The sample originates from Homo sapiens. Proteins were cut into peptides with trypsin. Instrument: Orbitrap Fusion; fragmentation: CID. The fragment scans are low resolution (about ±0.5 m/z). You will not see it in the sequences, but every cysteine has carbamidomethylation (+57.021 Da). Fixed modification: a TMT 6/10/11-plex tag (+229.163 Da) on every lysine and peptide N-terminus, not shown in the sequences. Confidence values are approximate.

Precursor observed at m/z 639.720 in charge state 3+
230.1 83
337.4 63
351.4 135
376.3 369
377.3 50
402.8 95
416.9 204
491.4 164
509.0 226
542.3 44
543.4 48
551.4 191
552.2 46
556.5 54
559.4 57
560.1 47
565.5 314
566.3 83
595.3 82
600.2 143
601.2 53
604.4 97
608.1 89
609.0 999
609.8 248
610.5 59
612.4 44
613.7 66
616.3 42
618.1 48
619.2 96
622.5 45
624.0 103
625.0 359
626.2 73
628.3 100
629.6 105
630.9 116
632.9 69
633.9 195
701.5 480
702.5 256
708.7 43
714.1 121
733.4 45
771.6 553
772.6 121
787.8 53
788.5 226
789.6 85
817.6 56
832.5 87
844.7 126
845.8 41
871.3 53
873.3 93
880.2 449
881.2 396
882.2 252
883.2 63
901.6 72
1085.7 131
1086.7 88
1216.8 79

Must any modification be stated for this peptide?
No modification to report.

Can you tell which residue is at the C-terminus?
Lysine, i.e. K.

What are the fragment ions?
351.4 (b2^2+ or y4^2+), 376.3 (y1), 377.3 (y1 13C), 416.9 (b3^2+), 491.4 (y2), 509.0 (b5^2+), 543.4 (y8^2+), 556.5 (b6-H2O^2+), 565.5 (b6^2+), 604.4 (y3), 609.0 (y9^2+ or b7^2+), 633.9 (precursor-H2O^3+), 701.5 (y4 or b2), 714.1 (b9^2+), 771.6 (b10^2+), 787.8 (y10^2+), 788.5 (y5), 789.6 (y5 13C), 832.5 (b3), 901.6 (y6), 1085.7 (y8), 1086.7 (y8 13C)

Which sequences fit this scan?
NKMPSLSPIDK (0.99)

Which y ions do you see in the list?
y1, y2, y3, y5, y6, y8 and y10.

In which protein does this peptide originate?
Unconventional myosin-Ib (MYO1B, O43795), residues 887 to 897.